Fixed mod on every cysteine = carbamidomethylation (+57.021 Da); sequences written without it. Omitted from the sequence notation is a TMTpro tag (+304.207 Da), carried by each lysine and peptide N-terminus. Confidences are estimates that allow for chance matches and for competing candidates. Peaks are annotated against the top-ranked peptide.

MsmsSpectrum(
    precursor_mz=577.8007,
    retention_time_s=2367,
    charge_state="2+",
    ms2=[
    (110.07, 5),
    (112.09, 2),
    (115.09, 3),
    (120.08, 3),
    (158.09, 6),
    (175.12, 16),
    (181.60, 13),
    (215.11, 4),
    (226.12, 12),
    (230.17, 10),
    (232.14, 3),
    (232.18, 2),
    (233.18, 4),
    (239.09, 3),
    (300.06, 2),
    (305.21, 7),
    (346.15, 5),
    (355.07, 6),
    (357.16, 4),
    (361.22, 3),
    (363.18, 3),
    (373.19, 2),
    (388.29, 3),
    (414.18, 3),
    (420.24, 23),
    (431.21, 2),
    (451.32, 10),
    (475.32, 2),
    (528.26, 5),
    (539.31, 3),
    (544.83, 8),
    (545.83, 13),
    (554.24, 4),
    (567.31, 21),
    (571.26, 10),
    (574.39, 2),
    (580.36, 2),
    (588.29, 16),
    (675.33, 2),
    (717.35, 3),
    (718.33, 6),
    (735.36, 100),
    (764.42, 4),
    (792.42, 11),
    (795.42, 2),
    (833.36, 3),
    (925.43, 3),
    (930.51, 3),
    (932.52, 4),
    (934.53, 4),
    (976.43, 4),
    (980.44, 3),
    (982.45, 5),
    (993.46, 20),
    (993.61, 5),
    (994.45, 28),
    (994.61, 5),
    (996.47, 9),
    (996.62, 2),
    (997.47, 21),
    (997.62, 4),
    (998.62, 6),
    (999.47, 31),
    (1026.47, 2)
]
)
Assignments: 175.12 y1 +R; 232.14 y2 +G; 363.18 y3 +M; 588.29 y5 +PQ; 735.36 y6 +F; 420.24 b1 +D; 567.31 b2 +F; 792.42 b4 +PQ; 158.09 y1-NH3; 215.11 y2-NH3; 346.15 y3-NH3; 571.26 y5-NH3; 718.33 y6-NH3; 539.31 a2; 764.42 a4; 226.12 internal PQ; 357.16 internal PQM; 373.19 internal FPQ; 414.18 internal PQMG; 112.09 Imm-R-NH3; 120.08 Imm-F; 305.21 cleaved tag
Sequences that fit:
* DFPQMGR (near certain)
Chemical formula: C44[13C]7H80N12[15N]2O14S | Calculated mass: 1153.5875 Da | Intensity explained: 50% | Bonds covered: 5 of 6 | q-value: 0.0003 | Observed mass: 1153.587 Da | Residues the ladder does not order: P3-Q4

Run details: Taxon: Mus musculus. Conditions of this sample: material: liver; mixed channels: liver from 8 mouse strains (129S1/SvImJ, A/J, C57BL/6J, CAST/EiJ, NOD/ShiLtJ, NZO/HlLtJ, PWK/PhJ, WSB/EiJ). Proteins were subjected to digestion with trypsin. The peptide ions were fragmented by HCD; the mass spectrometer was Orbitrap Eclipse.